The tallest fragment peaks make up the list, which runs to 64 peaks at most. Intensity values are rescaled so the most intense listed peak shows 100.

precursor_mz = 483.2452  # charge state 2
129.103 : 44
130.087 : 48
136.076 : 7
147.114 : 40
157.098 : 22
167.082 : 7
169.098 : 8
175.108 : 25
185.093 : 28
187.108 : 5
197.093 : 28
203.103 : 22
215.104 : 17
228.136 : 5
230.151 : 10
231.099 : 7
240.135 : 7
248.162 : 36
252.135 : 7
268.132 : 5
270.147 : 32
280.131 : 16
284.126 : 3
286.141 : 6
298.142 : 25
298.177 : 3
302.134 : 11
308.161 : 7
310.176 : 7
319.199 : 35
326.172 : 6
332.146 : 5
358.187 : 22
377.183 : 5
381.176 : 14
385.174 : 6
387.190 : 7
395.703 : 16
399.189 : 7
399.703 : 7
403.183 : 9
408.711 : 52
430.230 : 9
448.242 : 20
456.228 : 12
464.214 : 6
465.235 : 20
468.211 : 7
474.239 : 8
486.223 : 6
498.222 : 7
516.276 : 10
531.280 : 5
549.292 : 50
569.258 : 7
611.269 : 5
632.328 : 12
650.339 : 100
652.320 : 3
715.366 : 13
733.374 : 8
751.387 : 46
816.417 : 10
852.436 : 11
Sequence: [Acetyl]-ATTTTEATK 99%
PTMs: acetylation on the N-terminus | Chemical formula: C39H68N10O18 | Precursor mass error: +4.7 ppm | Explained intensity: 64% | Backbone bonds with an ion: 8 of 8 | Neutral mass: 964.476 Da
Ion assignments: y1 (147.114) | y2 (248.162) | y3 (319.199) | y4 (448.242) | y5 (549.292) | y6 (650.339) | y7 (751.387) | y8 (852.436) | b2 (215.104) | y1-H2O (129.103) | y1-NH3 (130.087) | y2-H2O (230.151) | y4-H2O (430.230) | y5-H2O (531.280) | y6-H2O (632.328) | y7-H2O (733.374) | b2-H2O (197.093) | b3-H2O (298.142) | b4-H2O (399.189) | a2 (187.108) | precursor-H2O++ (474.239) | int TT-CO (175.108) | int TT-H2O (185.093) | int TT (203.103) | int TE (231.099) | int TEA-H2O (284.126) | int TEA (302.134) | int TTE (332.146) | int TTEA (403.183)

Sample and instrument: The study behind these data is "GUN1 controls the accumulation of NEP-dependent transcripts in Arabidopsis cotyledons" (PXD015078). The sample was obtained from Arabidopsis thaliana. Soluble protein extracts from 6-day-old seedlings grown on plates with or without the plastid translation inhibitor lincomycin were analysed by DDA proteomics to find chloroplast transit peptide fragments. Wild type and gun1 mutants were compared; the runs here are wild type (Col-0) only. Protease: trypsin. Data were collected on Q Exactive.